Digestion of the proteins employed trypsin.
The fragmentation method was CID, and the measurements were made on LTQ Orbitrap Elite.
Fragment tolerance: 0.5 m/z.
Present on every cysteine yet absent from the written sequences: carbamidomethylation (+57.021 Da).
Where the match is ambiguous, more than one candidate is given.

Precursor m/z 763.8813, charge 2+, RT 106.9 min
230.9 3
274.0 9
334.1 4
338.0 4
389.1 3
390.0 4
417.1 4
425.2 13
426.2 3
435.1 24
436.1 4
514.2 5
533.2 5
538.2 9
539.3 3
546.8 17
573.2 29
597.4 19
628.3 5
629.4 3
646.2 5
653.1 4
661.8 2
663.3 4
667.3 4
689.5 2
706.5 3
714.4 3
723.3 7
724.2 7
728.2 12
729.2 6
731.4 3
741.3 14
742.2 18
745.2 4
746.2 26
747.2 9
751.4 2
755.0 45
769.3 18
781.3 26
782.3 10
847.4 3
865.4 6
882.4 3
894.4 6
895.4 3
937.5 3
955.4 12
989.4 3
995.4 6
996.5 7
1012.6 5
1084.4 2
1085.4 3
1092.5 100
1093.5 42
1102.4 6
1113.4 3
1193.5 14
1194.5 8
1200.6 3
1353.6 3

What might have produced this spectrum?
{"GFETPTINELSYR": "99%"}

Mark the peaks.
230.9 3 unknown
274.0 9 unknown
334.1 4 b3
338.0 4 y2
389.1 3 unknown
390.0 4 unknown
417.1 4 b4-H2O
425.2 13 y3
426.2 3 y3 isotope
435.1 24 b4
436.1 4 b4 isotope
514.2 5 b5-H2O
533.2 5 unknown
538.2 9 y4
539.3 3 y4 isotope
546.8 17 y9^2
573.2 29 unknown
597.4 19 y10^2
628.3 5 unknown
629.4 3 unknown
646.2 5 unknown
653.1 4 unknown
661.8 2 y11^2
663.3 4 unknown
667.3 4 y5
689.5 2 unknown
706.5 3 unknown
714.4 3 unknown
723.3 7 unknown
724.2 7 unknown
728.2 12 b7-H2O
729.2 6 b7-H2O isotope
731.4 3 unknown
741.3 14 unknown
742.2 18 unknown
745.2 4 unknown
746.2 26 b7
747.2 9 b7 isotope
751.4 2 unknown
755.0 45 parent-H2O^2
769.3 18 unknown
781.3 26 y6
782.3 10 y6 isotope
847.4 3 unknown
865.4 6 unknown
882.4 3 unknown
894.4 6 y7
895.4 3 y7 isotope
937.5 3 unknown
955.4 12 unknown
989.4 3 b9
995.4 6 y8
996.5 7 unknown
1012.6 5 unknown
1084.4 2 b10-H2O
1085.4 3 b10-NH3
1092.5 100 y9
1093.5 42 y9 isotope
1102.4 6 b10
1113.4 3 unknown
1193.5 14 y10
1194.5 8 y10 isotope
1200.6 3 unknown
1353.6 3 unknown

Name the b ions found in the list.
b3, b4, b7, b9 and b10.

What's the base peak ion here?
m/z 1092.5 is due to y9, that is, the last 9 residues (PTINELSYR), charge 1+.